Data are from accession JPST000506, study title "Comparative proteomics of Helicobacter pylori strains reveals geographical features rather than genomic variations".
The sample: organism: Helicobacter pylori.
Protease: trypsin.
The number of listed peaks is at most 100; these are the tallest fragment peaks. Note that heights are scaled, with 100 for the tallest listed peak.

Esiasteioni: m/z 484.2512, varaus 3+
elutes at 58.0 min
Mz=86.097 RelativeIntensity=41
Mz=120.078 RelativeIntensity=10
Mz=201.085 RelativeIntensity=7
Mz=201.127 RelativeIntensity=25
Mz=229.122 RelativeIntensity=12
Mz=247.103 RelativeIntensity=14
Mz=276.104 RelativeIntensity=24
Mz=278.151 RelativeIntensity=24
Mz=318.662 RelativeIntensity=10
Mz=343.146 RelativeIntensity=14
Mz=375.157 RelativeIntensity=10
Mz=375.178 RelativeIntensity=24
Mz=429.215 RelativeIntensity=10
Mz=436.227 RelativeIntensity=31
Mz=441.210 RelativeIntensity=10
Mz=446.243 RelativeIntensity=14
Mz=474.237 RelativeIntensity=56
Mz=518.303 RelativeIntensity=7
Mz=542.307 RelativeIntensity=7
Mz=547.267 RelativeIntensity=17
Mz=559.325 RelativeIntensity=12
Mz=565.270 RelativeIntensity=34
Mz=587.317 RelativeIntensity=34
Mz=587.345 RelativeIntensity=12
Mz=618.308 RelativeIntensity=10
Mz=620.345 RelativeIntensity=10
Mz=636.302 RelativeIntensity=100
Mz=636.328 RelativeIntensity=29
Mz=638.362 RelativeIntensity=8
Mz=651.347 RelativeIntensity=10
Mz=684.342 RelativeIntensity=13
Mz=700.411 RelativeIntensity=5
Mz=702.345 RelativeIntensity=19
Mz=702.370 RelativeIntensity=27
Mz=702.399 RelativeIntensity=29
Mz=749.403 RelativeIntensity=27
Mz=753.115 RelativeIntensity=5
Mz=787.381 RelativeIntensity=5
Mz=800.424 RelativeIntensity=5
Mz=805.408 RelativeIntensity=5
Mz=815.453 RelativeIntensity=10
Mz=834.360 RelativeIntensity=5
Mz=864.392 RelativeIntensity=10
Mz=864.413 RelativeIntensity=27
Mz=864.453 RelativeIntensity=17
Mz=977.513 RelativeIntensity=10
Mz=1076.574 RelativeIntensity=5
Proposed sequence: GAM[+15.9949]VVIDIAESAMK
Chance of being right: 0.99
Elemental formula: C61H107N15O21S2 | Theoretical neutral mass: 1449.7207 Da | Protein's organism: Helicobacter pylori | Residues whose order the peaks leave open: G1-M3, S11-A12, M13-K14
Fragment annotation: 86.10 -> L/I immonium; 276.10 -> b3; 278.15 -> y2; 436.23 -> y4; 446.24 -> a5; 474.24 -> b5; 559.33 -> a6; 565.27 -> y5; 587.32 -> b6; 636.30 -> y6; 684.34 -> b7-H2O; 702.35 -> b7; 864.41 -> y8; 977.51 -> y9; 1076.57 -> y10